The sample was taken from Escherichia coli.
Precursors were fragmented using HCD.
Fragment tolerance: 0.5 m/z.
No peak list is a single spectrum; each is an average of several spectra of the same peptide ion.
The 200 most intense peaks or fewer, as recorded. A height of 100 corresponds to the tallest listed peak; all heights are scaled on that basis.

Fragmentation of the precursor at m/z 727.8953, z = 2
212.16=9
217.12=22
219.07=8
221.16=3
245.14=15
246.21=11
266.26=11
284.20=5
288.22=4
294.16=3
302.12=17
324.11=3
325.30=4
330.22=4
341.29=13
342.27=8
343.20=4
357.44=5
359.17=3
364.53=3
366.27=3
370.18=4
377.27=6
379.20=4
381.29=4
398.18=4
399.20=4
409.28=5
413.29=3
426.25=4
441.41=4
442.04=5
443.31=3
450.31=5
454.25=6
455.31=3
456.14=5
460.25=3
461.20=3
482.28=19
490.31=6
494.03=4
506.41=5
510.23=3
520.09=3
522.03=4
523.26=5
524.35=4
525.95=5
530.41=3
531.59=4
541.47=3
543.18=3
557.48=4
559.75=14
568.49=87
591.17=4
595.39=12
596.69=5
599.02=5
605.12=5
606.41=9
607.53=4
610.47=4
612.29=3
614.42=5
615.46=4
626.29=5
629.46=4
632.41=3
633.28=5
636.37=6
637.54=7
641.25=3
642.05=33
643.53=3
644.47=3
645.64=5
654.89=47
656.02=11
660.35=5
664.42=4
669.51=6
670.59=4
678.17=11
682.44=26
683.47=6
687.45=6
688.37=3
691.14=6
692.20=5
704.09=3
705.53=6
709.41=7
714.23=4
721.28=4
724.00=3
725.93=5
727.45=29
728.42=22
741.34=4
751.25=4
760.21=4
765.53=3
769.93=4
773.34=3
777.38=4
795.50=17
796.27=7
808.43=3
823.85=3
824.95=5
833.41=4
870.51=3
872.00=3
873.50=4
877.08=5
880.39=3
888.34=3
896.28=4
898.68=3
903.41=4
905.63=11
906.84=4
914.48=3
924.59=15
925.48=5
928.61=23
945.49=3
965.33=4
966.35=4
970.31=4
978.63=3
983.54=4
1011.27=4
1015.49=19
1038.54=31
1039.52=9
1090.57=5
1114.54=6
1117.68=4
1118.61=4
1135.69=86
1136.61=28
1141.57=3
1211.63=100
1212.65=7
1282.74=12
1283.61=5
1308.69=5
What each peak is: 266.26 = y(2) | 482.28 = y(4) | 595.39 = y(5) | 682.44 = y(6) | 795.50 = y(7) | 924.59 = y(8) | 1038.54 = y(9) | 1135.69 = y(10) | 568.49 = y(10)^2 | 1282.74 = y(11) | 642.05 = y(11)^2 | 660.35 = b(6) | 773.34 = b(7) | 1308.69 = b(12) | 377.27 = y(3)-H2O | 664.42 = y(6)-H2O | 1117.68 = y(10)-H2O | 1118.61 = y(10)-NH3 | 302.12 = b(3)-H2O | 399.20 = b(4)-H2O | 683.47 = y(6) M+1 | 925.48 = y(8) M+1 | 1039.52 = y(9) M+1 | 1136.61 = y(10) M+1 | 1283.61 = y(11) M+1
Top candidate: ATFPNELSLSEL[Label:13C(6)]K [confident, 99%]
Mods: a heavy SILAC label on L12
Molecular formula: C59[13C]6H105N15O22
Calculated monoisotopic mass: 1453.7760 Da
Share of listed intensity explained: 35%
Backbone bonds with an ion: 10 of 12
Protein match: Phosphoglucosamine mutase (glmM, P31120)
Protein positions: 164-176
Taxon: Escherichia coli